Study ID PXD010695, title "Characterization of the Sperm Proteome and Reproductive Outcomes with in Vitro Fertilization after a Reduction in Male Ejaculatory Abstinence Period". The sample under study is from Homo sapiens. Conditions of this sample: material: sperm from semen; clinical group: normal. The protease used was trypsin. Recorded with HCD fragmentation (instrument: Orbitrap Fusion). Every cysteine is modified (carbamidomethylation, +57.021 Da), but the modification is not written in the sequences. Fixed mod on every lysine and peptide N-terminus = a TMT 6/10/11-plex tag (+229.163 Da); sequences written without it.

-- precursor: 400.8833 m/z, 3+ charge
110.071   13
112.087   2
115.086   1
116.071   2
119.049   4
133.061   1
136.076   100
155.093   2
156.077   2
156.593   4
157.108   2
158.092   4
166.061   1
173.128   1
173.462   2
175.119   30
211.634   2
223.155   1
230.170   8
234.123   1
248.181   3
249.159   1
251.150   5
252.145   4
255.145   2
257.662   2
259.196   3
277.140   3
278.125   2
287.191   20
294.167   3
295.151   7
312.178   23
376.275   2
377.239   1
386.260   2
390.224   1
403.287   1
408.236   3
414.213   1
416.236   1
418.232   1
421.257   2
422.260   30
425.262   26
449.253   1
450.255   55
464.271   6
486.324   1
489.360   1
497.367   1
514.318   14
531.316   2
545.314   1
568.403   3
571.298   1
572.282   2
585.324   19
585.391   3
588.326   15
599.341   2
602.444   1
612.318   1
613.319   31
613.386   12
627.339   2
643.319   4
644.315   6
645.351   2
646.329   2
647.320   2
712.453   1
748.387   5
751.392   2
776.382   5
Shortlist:
1) GYYYLHR [near certain]
Modifications: only the fixed ones | Molecular formula: C55[13C]4H82N13[15N]O13 | Mass error: -0.8 ppm | Share of listed intensity explained: 78% | Backbone bonds with an ion: 6 of 6 | Organism: Homo sapiens | Observed mass: 1199.628 Da
Fragment assignments: 136.076 -> immonium Y; 450.255 -> b2; 613.319 -> b3; 422.260 -> a2; 175.119 -> y1; 425.262 -> y3; 312.178 -> y2; 287.191 -> b1; 585.324 -> a3; 588.326 -> y4; 110.071 -> immonium H; 230.170 -> cleaved tag; 295.151 -> y2-NH3; 776.382 -> b4; 748.387 -> a4; 251.150 -> internal LH; 158.092 -> y1-NH3; 156.593 -> y2 2+; 294.167 -> y2-H2O; 408.236 -> y3-NH3; 259.196 -> a1; 112.087 -> immonium R-NH3; 751.392 -> y5; 157.108 -> y1-H2O; 414.213 -> internal YLH; 223.155 -> internal LH-CO; 571.298 -> y4-NH3